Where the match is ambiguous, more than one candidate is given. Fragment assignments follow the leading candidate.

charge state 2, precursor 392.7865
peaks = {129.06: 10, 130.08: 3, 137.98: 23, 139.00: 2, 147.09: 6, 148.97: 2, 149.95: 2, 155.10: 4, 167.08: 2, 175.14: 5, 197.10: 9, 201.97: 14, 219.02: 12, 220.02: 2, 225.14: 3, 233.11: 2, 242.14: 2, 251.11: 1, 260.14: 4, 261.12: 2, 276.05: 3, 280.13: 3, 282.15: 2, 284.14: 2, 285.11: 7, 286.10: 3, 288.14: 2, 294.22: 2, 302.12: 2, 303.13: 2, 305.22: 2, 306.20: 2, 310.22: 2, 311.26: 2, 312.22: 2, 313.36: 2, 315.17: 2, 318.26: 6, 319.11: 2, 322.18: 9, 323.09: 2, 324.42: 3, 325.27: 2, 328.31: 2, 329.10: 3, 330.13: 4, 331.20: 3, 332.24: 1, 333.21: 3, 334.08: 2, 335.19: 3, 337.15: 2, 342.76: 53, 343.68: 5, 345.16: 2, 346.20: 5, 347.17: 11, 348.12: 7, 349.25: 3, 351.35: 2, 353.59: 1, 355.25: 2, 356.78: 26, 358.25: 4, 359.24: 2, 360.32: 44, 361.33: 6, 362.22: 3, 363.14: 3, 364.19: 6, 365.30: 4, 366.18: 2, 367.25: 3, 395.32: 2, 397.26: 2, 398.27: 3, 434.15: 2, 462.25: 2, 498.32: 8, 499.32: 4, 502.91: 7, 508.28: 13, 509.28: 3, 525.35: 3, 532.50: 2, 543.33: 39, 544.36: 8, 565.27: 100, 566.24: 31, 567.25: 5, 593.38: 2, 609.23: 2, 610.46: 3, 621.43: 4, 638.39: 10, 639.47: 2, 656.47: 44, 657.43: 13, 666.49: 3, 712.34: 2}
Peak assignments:
147.09  y1
260.14  y2
543.33  y5
656.47  y6
638.39  b6
129.06  y1-H2O
225.14  b2-NH3
395.32  b4-NH3
508.28  b5-NH3
621.43  b6-NH3
509.28  b5-NH3 13C
544.36  y5 13C
657.43  y6 13C
Assignment: KLGLLLK, 75%

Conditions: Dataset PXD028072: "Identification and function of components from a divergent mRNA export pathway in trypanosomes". Derived from Trypanosoma cruzi Dm28c. Experimental condition: strain: Dm28c; genotype: wild type. Enzymatic digestion was performed using trypsin. Analysis was carried out on LTQ Orbitrap XL ETD. Fragment masses are of low resolution, good to about 0.5 m/z.